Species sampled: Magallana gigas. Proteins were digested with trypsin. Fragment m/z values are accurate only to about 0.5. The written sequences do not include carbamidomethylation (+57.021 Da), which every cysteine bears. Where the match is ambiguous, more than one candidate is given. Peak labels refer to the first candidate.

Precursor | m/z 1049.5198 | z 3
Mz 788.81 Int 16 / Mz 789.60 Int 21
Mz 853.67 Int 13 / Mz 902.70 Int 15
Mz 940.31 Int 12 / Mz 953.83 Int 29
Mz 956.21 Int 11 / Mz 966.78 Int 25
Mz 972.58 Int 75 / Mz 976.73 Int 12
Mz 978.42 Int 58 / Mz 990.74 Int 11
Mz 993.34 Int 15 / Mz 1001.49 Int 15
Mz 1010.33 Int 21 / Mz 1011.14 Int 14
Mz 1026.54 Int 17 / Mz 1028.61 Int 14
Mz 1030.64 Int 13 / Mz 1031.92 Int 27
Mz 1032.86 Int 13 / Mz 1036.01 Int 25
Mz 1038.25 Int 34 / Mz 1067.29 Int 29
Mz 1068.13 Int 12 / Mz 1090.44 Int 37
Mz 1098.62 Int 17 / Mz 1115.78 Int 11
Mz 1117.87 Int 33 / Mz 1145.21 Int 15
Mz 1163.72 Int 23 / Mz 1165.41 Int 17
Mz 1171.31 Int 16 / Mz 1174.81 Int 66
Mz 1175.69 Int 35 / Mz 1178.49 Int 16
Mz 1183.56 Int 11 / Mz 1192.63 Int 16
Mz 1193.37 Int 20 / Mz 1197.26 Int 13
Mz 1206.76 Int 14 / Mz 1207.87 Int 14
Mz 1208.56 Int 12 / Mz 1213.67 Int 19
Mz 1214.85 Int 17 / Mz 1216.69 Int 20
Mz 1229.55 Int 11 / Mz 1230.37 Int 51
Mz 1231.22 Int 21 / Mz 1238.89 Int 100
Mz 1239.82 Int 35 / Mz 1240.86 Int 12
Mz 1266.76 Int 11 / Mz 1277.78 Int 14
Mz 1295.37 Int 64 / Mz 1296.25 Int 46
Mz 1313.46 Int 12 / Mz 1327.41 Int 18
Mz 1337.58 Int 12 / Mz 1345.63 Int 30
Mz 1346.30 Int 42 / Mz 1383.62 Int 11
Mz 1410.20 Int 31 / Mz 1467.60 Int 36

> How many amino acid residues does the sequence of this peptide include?
The peptide has 27 residues.

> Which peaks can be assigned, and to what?
788.81 -> y13^2+, 853.67 -> y14^2+, 902.70 -> y8, 978.42 -> y25^3+, 1001.49 -> b17^2+ or y17-H2O^2+, 1030.64 -> y9, 1067.29 -> y18^2+, 1117.87 -> y19^2+, 1174.81 -> y20^2+, 1238.89 -> y21^2+, 1295.37 -> y22^2+, 1345.63 -> y23^2+, 1410.20 -> y24^2+

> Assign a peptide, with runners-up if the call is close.
1. TINQTIQNTLNSLERDCDQIATLVEEK, 0.90

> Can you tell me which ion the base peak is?
The peak at m/z 1238.89 is assigned to y21^2+, which represents the last 21 residues (QNTLNSLERDCDQIATLVEEK), charge 2+.

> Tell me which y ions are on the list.
y8, y9, y13, y14, y18, y19, y20, y21, y22, y23, y24 and y25.